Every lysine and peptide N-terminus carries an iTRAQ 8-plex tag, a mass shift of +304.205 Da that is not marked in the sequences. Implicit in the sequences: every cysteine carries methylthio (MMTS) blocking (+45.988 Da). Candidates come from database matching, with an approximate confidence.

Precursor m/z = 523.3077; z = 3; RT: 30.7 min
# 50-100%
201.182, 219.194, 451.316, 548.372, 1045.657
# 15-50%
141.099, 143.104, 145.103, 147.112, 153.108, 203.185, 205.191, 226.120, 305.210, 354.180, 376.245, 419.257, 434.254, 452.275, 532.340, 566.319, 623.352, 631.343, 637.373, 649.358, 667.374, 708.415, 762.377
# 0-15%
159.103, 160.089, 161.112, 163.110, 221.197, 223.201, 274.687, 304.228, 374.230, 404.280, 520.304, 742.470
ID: FNTPQQPK (very high, 99%)
PTMs: only the fixed ones; Chemical formula: C57[13C]14H114N18[15N]2O19; Calculated monoisotopic mass: 1566.8980 Da; Error: +2.1 ppm; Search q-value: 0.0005; Neutral mass: 1566.901 Da; Residues the ladder does not order: P4-Q6
Peaks accounted for:
274.687 y2^2+
305.210 intact tag
451.316 y1
452.275 b1
548.372 y2
566.319 b2
649.358 b3-H2O
667.374 b3

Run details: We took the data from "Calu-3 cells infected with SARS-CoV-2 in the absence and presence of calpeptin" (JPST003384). Species sampled: Homo sapiens. Conditions of this sample: strain: Calu-3; material: cells. Proteins were subjected to digestion with trypsin. For these measurements the instrument was TripleTOF 5600.